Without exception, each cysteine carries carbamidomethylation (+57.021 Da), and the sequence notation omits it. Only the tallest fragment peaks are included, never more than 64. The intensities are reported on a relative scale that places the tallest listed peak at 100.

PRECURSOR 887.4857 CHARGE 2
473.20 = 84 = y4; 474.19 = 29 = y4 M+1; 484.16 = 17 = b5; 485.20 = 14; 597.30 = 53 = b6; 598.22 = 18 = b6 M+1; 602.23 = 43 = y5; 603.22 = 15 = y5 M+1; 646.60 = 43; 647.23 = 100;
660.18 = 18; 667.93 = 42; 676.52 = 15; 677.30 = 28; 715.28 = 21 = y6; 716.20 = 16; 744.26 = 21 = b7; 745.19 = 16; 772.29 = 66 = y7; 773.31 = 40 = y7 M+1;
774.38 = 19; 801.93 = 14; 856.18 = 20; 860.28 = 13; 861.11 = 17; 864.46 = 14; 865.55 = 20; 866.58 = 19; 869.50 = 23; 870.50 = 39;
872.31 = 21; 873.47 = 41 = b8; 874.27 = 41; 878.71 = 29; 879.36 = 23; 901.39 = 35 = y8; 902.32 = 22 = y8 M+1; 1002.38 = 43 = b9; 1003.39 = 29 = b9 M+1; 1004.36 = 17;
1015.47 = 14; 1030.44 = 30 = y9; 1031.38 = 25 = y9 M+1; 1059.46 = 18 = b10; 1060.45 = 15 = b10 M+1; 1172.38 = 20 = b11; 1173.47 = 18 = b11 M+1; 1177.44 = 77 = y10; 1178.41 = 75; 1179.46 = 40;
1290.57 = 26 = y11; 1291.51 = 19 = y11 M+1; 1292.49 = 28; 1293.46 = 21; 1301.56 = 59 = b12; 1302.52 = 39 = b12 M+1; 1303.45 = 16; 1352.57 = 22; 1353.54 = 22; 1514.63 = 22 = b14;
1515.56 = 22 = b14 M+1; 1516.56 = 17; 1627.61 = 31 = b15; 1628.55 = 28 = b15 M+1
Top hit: AALDLIFEEGLENVIK
Confidence: near certain
Bond coverage: 10 of 15
Observed mass: 1772.957 Da
Order taken from the database: A1-L5, N13-V14

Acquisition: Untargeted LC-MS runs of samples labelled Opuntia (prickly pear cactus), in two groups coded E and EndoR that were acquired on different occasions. The enzyme used for digestion was trypsin. The data were collected using CID fragmentation. Low-resolution MS/MS; allow 0.5 m/z on fragment masses.